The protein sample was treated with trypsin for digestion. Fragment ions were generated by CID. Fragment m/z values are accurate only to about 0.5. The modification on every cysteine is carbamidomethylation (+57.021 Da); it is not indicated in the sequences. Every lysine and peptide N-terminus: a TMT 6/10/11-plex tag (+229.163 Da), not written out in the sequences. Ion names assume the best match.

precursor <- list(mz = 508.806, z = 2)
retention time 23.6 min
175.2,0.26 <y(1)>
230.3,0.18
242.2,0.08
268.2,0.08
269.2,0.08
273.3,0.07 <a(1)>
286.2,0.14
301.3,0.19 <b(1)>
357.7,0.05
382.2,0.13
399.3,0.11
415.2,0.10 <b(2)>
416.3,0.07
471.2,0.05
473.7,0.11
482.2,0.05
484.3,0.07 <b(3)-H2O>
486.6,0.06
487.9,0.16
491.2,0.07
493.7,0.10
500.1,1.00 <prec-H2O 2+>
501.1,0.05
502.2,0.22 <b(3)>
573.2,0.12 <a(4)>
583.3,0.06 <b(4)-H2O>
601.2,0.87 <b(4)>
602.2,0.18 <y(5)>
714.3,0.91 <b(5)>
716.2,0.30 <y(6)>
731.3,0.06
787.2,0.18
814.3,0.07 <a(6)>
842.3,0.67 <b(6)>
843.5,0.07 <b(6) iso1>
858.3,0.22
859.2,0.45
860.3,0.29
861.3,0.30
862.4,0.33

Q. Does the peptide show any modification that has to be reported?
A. No, nothing to report.

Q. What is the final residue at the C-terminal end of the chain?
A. Arginine (R).

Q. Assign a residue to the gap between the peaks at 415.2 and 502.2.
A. A residue mass of 87.0, that of serine (S), matches the observed gap of 87.0.

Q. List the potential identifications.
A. ANSVLQR
How sure: 99%